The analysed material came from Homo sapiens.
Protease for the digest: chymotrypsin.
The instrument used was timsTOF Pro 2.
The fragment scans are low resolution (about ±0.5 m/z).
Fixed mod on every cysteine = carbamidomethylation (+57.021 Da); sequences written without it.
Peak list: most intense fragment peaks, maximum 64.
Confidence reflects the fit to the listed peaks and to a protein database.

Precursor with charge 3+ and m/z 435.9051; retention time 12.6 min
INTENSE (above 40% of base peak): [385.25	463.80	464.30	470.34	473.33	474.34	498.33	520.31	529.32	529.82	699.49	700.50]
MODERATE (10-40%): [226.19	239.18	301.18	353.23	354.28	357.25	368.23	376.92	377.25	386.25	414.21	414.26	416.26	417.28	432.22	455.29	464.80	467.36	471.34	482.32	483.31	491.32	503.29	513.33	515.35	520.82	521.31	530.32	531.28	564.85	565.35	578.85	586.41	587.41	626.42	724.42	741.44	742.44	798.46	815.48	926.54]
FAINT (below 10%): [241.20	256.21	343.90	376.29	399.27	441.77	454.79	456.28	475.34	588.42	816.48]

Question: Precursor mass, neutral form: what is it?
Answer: Evaluating 3 × (m/z − 1.00728) gives 1304.693 Da.

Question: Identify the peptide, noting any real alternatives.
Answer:
#1 VREIKDGKMVM (0.99)

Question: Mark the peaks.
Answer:
565.35  y5
256.21  b2
385.25  b3
498.33  b4
626.42  b5
741.44  b6
798.46  b7
926.54  b8
463.80  b8 2+
529.32  b9 2+
578.85  b10 2+
239.18  b2-NH3
368.23  b3-NH3
357.25  a3
386.25  b3 isotope
742.44  b6 isotope

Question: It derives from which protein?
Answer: Fatty acid-binding protein, brain (FABP7, O15540), residues 106 to 116.